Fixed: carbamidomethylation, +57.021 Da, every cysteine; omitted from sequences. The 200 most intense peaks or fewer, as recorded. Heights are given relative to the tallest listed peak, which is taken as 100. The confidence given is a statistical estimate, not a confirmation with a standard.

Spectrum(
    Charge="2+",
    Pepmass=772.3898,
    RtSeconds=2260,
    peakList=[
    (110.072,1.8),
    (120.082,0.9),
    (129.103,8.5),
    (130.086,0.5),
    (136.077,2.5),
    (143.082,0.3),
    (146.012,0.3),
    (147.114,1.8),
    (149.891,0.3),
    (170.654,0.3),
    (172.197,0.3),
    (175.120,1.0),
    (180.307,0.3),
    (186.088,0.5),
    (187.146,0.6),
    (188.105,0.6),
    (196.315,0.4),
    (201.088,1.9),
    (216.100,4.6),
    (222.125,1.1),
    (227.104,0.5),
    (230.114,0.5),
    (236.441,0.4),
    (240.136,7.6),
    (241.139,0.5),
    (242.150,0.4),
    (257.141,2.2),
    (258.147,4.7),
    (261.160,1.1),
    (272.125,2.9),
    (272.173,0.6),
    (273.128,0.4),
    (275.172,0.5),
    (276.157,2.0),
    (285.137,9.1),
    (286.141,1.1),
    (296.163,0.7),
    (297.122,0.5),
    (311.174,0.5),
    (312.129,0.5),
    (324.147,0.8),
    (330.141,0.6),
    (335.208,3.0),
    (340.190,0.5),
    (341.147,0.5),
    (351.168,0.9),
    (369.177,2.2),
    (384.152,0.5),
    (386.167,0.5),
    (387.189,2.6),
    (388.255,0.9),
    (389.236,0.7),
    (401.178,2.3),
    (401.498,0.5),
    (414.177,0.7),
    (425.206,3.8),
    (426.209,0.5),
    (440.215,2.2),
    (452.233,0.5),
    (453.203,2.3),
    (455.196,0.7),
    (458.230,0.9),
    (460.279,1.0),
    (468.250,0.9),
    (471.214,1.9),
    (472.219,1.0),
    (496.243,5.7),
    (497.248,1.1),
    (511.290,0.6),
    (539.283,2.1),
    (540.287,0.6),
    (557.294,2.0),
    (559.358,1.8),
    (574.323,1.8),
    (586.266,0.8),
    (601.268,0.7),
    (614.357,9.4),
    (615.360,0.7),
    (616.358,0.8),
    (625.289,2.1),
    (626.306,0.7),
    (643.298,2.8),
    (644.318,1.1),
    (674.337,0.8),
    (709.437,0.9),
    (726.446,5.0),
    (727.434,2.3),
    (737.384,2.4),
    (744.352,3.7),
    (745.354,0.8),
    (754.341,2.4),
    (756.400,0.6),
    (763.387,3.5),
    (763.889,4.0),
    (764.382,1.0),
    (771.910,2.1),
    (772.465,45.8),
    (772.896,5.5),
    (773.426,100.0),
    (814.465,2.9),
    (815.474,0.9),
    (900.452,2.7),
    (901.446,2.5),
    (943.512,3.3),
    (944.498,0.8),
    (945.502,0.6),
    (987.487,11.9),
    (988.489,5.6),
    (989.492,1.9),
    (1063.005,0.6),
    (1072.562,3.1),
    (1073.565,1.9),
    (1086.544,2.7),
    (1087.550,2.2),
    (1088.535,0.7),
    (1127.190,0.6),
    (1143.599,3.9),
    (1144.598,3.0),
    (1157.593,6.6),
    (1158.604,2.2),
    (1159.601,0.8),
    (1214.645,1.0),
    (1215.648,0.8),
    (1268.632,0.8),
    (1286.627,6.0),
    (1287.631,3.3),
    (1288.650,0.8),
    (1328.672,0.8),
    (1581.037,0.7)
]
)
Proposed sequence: EKEAVSYYNALEK, 0.99
Mods: none; Calculated monoisotopic mass: 1542.7566 Da; Matched intensity: 26%; Protein match: Protein Spindly (SPDL1, Q96EA4); Species: Homo sapiens
Annotation: 147.114 y1; 276.157 y2; 389.236 y3; 460.279 y4; 574.323 y5; 737.384 y6; 900.452 y7; 987.487 y8; 1086.544 y9; 1157.593 y10; 1286.627 y11; 258.147 b2; 387.189 b3; 458.230 b4; 557.294 b5; 644.318 b6; 1268.632 b11; 129.103 y1-H2O; 130.086 y1-NH3; 240.136 b2-H2O; 369.177 b3-H2O; 440.215 b4-H2O; 539.283 b5-H2O; 626.306 b6-H2O; 763.387 parent-H2O++; 763.889 parent-NH3++; 136.077 imm Y; 241.139 b2-H2O iso1; 540.287 b5-H2O iso1; 988.489 y8 iso1; 989.492 y8 iso2; 1087.550 y9 iso1; 1158.604 y10 iso1; 1159.601 y10 iso2; 1287.631 y11 iso1

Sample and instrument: organism=Homo sapiens. Enzymatic digestion was performed using trypsin. Fragmented using HCD.